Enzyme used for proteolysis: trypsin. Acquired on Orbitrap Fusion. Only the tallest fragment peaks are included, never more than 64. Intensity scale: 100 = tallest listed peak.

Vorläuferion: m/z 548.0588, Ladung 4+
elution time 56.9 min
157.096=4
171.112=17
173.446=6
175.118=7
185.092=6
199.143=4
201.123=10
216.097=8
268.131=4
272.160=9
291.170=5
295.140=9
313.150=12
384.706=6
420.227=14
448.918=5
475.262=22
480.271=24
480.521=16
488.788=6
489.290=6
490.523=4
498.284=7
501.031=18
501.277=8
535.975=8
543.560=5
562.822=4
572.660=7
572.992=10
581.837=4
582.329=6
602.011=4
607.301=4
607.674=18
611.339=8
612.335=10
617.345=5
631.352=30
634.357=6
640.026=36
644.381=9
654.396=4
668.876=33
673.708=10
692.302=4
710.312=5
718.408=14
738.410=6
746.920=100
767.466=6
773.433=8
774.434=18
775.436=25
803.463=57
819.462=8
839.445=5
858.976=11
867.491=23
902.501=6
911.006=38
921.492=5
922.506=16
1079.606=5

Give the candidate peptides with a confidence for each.
GLTPSQIGVLLRDAHGVTQAR
Match confidence: very strong, 99%
Runners-up: nothing close

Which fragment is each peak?
175.12 -> y1 | 475.26 -> y4 | 631.35 -> y6 | 384.71 -> y7(2+) | 839.45 -> y8 | 420.23 -> y8(2+) | 612.34 -> y11(2+) | 668.88 -> y12(2+) | 718.41 -> y13(2+) | 746.92 -> y14(2+) | 498.28 -> y14(3+) | 803.46 -> y15(2+) | 535.98 -> y15(3+) | 867.49 -> y16(2+) | 911.01 -> y17(2+) | 607.67 -> y17(3+) | 640.03 -> y18(3+) | 480.27 -> y18(4+) | 673.71 -> y19(3+) | 171.11 -> b2 | 272.16 -> b3 | 738.41 -> y14-NH3(2+) | 858.98 -> y16-NH3(2+) | 902.50 -> y17-NH3(2+) | 543.56 -> p-H2O(4+) | 157.10 -> int GV | 185.09 -> int PS | 201.12 -> int VT | 216.10 -> int SQ | 295.14 -> int PSQ-H2O | 313.15 -> int PSQ | 480.52 -> y18(4+) M+1